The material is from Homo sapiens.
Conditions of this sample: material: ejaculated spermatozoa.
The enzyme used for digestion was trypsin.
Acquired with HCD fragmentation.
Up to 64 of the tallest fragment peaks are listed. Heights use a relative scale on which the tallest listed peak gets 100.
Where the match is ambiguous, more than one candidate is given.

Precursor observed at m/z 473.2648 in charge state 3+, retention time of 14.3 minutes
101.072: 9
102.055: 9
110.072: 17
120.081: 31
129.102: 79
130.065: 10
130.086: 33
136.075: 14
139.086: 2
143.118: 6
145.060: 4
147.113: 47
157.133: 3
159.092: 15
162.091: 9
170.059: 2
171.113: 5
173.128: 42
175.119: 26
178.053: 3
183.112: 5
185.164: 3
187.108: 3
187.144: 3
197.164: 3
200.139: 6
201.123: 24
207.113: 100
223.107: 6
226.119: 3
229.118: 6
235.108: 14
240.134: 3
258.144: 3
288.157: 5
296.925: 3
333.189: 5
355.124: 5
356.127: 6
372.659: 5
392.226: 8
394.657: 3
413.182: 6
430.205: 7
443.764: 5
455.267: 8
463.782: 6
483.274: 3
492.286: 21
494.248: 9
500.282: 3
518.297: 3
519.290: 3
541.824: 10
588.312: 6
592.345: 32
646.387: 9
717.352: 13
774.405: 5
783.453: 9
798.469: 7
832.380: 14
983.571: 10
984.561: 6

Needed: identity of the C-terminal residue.
That is lysine (K).

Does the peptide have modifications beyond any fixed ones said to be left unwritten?
Negative.

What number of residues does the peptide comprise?
Its length is 12 residues.

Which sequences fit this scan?
SFTVSLHKENKK
Match confidence: confident, 99%

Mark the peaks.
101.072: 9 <?>
102.055: 9 <imm. E>
110.072: 17 <imm. H>
120.081: 31 <imm. F>
129.102: 79 <y1-H2O>
130.065: 10 <?>
130.086: 33 <y1-NH3>
136.075: 14 <?>
139.086: 2 <?>
143.118: 6 <?>
145.060: 4 <?>
147.113: 47 <y1>
157.133: 3 <?>
159.092: 15 <?>
162.091: 9 <?>
170.059: 2 <?>
171.113: 5 <?>
173.128: 42 <internal TV-CO>
175.119: 26 <?>
178.053: 3 <?>
183.112: 5 <internal TV-H2O>
185.164: 3 <?>
187.108: 3 <internal VS>
187.144: 3 <?>
197.164: 3 <?>
200.139: 6 <?>
201.123: 24 <internal TV>
207.113: 100 <a2>
223.107: 6 <?>
226.119: 3 <?>
229.118: 6 <?>
235.108: 14 <b2>
240.134: 3 <internal KE-H2O>
258.144: 3 <internal KE>
288.157: 5 <internal TVS>
296.925: 3 <?>
333.189: 5 <?>
355.124: 5 <?>
356.127: 6 <?>
372.659: 5 <?>
392.226: 8 <y6^2>
394.657: 3 <?>
413.182: 6 <?>
430.205: 7 <?>
443.764: 5 <?>
455.267: 8 <?>
463.782: 6 <?>
483.274: 3 <y8-H2O^2>
492.286: 21 <y8^2>
494.248: 9 <?>
500.282: 3 <y4-H2O>
518.297: 3 <y4>
519.290: 3 <?>
541.824: 10 <y9^2>
588.312: 6 <?>
592.345: 32 <y10^2>
646.387: 9 <y5>
717.352: 13 <?>
774.405: 5 <?>
783.453: 9 <y6>
798.469: 7 <?>
832.380: 14 <?>
983.571: 10 <y8>
984.561: 6 <?>

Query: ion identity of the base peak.
The peak at m/z 207.113 is assigned to a2, which represents the first 2 residues (SF), charge 1+, minus CO.

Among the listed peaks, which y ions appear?
y1, y4, y5, y6, y8, y9 and y10.

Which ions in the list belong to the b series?
b2.

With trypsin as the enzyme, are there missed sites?
2 (after K8 and K11).